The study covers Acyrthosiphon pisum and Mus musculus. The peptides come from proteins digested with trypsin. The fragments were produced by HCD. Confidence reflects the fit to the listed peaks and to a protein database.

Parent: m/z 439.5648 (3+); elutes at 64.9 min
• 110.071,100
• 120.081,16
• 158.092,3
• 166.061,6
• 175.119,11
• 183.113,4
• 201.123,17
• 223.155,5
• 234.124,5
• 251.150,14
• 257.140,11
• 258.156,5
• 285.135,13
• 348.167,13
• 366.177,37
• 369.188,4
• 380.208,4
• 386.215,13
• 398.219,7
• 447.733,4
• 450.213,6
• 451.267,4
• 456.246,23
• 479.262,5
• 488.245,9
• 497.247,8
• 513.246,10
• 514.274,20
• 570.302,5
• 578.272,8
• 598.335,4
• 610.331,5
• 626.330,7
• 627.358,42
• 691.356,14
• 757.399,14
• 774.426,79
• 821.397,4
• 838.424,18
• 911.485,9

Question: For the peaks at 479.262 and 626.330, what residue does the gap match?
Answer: The step is 147.068; phenylalanine (F) has residue mass 147.068 and matches it.

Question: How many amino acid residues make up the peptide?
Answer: Residues: 10.

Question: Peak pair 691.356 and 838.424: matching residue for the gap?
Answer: The residue mass of phenylalanine (F) is 147.068, which matches the gap of 147.068.

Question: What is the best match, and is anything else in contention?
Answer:
#1 IDLHFLQQM(+15.99)R | near certain, 99%

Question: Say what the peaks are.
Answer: 110.071 imm. H | 120.081 imm. F | 158.092 y1-NH3 | 175.119 y1 | 201.123 a2 | 258.156 y2-CH4SO | 366.177 int. DLH | 386.215 y3-CH4SO | 398.219 int. LHF | 450.213 y3 | 451.267 a4 | 456.246 y7-CH4SO(2+) | 479.262 b4 | 488.245 y7(2+) | 513.246 int. DLHF | 514.274 y4-CH4SO | 578.272 y4 | 598.335 a5 | 626.330 b5 | 627.358 y5-CH4SO | 691.356 y5 | 774.426 y6-CH4SO | 821.397 y6-NH3 | 838.424 y6 | 911.485 y7-CH4SO

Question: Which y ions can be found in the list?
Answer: y1, y3, y4, y5, y6 and y7.

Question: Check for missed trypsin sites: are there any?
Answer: No site was missed.

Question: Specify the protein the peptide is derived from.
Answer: Deaminated glutathione amidase (Nit1, Q8VDK1, Mus musculus), residues 292 to 301.